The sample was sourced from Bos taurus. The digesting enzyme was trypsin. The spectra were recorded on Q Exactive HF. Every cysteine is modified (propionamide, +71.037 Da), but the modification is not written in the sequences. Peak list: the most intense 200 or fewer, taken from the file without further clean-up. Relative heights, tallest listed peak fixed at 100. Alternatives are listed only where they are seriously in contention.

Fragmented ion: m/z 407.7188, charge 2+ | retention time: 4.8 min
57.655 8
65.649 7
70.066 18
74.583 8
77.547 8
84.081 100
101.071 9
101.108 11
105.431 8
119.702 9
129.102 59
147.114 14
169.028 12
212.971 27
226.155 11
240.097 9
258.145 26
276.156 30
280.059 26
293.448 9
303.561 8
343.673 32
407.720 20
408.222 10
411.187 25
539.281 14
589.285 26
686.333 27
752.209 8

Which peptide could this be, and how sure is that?
* KPPTDEK, 0.95

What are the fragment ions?
70.066 → immonium P
84.081 → immonium K-NH3
101.108 → a1
129.102 → y1-H2O
147.114 → y1
226.155 → b2
258.145 → y2-H2O
276.156 → y2
343.673 → y6++
407.720 → precursor++
408.222 → precursor++ 13C
411.187 → internal PPTD
539.281 → b5
589.285 → y5
686.333 → y6

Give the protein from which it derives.
Glutathione S-transferase A1 (GSTA1, Q28035), residues 205 to 211.

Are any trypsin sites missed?
The peptide contains none.

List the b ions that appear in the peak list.
b2 and b5.

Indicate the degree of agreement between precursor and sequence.
We calculate m/z 407.7189, so the error is -0.2 ppm.